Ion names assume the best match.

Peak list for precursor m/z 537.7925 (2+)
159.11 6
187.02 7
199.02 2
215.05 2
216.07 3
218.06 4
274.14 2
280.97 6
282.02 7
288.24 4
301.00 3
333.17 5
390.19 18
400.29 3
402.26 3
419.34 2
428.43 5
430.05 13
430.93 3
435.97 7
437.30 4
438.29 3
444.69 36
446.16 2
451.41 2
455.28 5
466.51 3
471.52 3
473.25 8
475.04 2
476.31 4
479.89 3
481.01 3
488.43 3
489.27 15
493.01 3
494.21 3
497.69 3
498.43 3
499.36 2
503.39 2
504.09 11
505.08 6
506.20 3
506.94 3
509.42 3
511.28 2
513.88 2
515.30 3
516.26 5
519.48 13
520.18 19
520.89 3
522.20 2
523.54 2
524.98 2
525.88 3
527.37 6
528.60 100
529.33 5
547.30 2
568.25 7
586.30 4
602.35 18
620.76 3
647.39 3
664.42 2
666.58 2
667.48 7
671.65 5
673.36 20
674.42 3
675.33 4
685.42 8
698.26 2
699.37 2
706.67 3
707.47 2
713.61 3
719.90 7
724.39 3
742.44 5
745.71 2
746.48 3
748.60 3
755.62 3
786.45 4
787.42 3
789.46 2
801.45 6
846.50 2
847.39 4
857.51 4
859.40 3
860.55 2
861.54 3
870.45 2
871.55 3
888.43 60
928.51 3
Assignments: a2 (159.11); b2 (187.02); y2 (218.06); b3 (274.14); y3 (333.17); y4 (390.19); b4 (402.26); y9++ (444.69); b5-H2O (455.28); b5 (473.25); y5 (489.27); parent-H2O++ (528.60); b6 (586.30); y6 (602.35); y7 (673.36); y7 isotope (674.42); b7 (685.42); b8-H2O (724.39); b8 (742.44); y8 (801.45); b9 (857.51); y9-H2O (870.45); y9 (888.43); b10 (928.51)
Suggested sequence: SVSQALVGDAK
ID confidence: firm
PTMs: none
Molecular formula: C45H79N13O17
Theoretical neutral mass: 1073.5717 Da
Precursor mass error: -1.2 ppm
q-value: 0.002
Neutral mass: 1073.570 Da
Order not shown by the fragments: S1-V2

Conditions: Sample conditions: organism: groundwater microbial community; material: filtered groundwater biomass; setting: high-CO2 cold-water geyser groundwater; extract: SDS protein extract, in-gel tryptic digest. Proteolytic enzyme: trypsin. The peptide ions were fragmented by CID; the mass spectrometer was LTQ Orbitrap Elite. Fragment m/z values are accurate only to about 0.5.